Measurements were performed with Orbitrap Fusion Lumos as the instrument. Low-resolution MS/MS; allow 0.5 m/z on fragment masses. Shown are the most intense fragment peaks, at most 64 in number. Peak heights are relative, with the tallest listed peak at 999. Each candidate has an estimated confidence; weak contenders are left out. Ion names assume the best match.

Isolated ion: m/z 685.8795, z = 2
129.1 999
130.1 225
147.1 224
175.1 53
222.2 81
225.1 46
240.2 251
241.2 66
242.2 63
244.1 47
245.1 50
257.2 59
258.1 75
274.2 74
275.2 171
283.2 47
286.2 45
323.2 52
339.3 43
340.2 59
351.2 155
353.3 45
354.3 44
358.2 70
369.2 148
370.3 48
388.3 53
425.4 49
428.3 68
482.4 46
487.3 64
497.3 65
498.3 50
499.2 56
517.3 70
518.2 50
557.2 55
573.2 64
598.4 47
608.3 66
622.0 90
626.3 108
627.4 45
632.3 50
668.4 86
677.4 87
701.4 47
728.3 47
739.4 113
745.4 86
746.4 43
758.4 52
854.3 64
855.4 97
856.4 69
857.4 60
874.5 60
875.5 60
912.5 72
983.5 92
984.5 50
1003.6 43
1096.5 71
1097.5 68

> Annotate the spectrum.
147.1 (y1), 275.2 (y2), 388.3 (y3), 517.3 (y4), 632.3 (y5), 745.4 (y6), 874.5 (y7), 240.2 (b2), 369.2 (b3), 497.3 (b4), 626.3 (b5), 739.4 (b6), 854.3 (b7), 983.5 (b8), 1096.5 (b9), 129.1 (y1-H2O), 257.2 (y2-H2O), 258.1 (y2-NH3), 499.2 (y4-H2O), 222.2 (b2-H2O), 351.2 (b3-H2O), 608.3 (b5-H2O), 627.4 (b5 isotope), 746.4 (y6 isotope)

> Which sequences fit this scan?
1. [Gln->pyro-Glu]-QKEKELDELKK [secure, 99%]

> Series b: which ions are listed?
b2, b3, b4, b5, b6, b7, b8 and b9.

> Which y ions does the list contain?
y1, y2, y3, y4, y5, y6 and y7.

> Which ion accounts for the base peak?
Ion: y1-H2O. m/z: 129.1. Corresponds to the last residue (K), charge 1+ after loss of water.